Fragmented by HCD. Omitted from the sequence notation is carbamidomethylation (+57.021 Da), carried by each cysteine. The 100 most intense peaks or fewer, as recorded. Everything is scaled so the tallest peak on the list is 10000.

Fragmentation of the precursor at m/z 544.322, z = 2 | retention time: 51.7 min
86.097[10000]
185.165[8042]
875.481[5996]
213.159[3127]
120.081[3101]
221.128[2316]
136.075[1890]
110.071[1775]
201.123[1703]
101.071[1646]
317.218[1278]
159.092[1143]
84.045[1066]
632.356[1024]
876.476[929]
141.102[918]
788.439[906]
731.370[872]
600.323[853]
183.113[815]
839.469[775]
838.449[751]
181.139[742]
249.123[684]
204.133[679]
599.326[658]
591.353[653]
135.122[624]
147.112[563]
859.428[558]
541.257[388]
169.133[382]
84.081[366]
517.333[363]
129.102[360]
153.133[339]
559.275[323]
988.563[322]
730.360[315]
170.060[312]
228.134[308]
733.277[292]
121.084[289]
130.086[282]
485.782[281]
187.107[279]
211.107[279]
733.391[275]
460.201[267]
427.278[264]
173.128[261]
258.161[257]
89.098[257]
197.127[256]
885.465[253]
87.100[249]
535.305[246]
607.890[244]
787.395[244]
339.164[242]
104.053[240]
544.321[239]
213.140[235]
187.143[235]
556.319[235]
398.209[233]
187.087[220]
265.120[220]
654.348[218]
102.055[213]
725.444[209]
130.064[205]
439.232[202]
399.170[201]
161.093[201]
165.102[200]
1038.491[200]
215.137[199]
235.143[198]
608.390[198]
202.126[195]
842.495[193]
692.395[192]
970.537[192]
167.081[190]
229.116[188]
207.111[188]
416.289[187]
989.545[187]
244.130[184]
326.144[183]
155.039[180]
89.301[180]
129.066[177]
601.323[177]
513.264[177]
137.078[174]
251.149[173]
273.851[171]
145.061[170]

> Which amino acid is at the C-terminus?
K (lysine).

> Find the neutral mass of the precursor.
1086.629 Da [(m/z − 1.00728) × 2].

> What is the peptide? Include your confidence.
  VLSGVDTVLGK (99%)

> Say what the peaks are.
147.11 y1 | 204.13 y2 | 317.22 y3 | 416.29 y4 | 517.33 y5 | 632.36 y6 | 875.48 y9 | 988.56 y10 | 213.16 b2 | 129.10 y1-H2O | 130.09 y1-NH3 | 187.11 y2-NH3 | 485.78 y10-H2O++ | 654.35 b7-H2O | 185.17 a2 | 544.32 precursor++ | 145.06 internal-SG | 173.13 internal-LS-CO | 183.11 internal-LS-H2O | 201.12 internal-LS | 244.13 internal-SGV | 84.08 Imm-K-NH3 | 86.10 Imm-L/I | 87.10 Imm-L/I iso1 | 202.13 internal-LS iso1

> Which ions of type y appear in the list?
y1, y2, y3, y4, y5, y6, y9 and y10.

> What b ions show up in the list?
b2.

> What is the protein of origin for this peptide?
Perilipin-3 (PLIN3, O60664), residues 185 to 195.

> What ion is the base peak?
m/z 86.097 is identified as Imm-L/I, representing the immonium ion of leucine or isoleucine.